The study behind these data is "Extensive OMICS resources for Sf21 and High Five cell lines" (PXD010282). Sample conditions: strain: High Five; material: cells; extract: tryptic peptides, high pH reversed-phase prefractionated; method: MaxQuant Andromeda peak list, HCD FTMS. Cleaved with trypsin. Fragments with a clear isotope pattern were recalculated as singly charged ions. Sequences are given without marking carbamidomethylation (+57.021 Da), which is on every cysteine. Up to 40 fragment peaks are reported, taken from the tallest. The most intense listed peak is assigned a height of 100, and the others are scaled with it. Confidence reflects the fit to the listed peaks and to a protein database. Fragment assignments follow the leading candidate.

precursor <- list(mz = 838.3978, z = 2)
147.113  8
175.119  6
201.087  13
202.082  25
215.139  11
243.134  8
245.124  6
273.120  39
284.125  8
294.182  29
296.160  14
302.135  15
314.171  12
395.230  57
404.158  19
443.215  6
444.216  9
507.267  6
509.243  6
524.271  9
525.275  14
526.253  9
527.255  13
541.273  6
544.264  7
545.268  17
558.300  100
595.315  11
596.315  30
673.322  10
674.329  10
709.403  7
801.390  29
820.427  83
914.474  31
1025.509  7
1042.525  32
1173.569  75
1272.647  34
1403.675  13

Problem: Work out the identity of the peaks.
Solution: y(1) +R 175.12 | y(5) 558.30 | y(6) +D 673.32 | y(7) +Q 801.39 | y(8) +I 914.47 | y(9) +Q 1042.53 | y(10) +M 1173.57 | y(11) +V 1272.65 | y(12) +M 1403.68 | b(2) +NS 202.08 | b(3) +A 273.12 | b(4) +M 404.16 | y(4)-NH3 444.22 | y(5)-NH3 541.27 | y(9)-NH3 1025.51 | a(3) 245.12 | DPA internal 284.13

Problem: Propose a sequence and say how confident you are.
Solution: NSAMVMQIQDPASQR (0.99)

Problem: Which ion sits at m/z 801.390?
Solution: Identity of m/z 801.390: y(7) - the last 7 residues (QDPASQR), charge 1+.

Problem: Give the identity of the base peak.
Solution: m/z 558.300 is y(5): the last 5 residues (PASQR), charge 1+.

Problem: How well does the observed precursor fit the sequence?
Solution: Taking 838.3982 as the calculated m/z, the error equals -0.4 ppm.

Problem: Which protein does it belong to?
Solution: NAD(+) kinase (SFRICE_023969, A0A2H1WUU3, Spodoptera frugiperda), residues 49 to 63; it is shared, with other genes numbering 2.